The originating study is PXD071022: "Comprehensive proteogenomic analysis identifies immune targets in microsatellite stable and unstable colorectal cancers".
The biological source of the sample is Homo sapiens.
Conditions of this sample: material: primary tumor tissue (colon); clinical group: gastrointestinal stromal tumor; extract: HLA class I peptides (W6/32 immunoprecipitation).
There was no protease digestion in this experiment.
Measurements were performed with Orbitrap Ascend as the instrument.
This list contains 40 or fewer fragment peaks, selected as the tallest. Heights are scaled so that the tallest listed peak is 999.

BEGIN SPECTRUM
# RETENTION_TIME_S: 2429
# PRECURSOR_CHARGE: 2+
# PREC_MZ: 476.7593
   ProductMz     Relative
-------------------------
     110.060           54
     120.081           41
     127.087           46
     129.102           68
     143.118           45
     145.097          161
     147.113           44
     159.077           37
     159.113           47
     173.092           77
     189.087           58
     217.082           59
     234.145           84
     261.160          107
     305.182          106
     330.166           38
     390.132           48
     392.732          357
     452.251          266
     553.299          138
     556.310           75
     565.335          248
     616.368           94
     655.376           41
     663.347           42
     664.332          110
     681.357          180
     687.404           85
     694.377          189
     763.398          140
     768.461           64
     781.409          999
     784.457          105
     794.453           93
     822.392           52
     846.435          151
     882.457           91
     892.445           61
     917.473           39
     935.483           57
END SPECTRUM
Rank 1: SAIQTGFTK (near certain)
Calculated mass: 951.5025 Da; Mass error: +1.6 ppm; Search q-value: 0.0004; Protein: Heme-binding protein 2 (HEBP2, Q9Y5Z4); Protein's organism: Homo sapiens; Observed mass: 951.504 Da
Annotation:
mz,ion
452.25,y4
681.36,y6
553.30,y5
664.33,y6-17
129.10,y1-18
147.11,y1
663.35,y6-18
120.08,Imm-F
159.08,b2
Likely also present: ATSEIFASK (2+), giving b2 173.09, y2 234.15, y3 305.18, y5 565.34, y6 694.38, y7 781.41, y8 882.46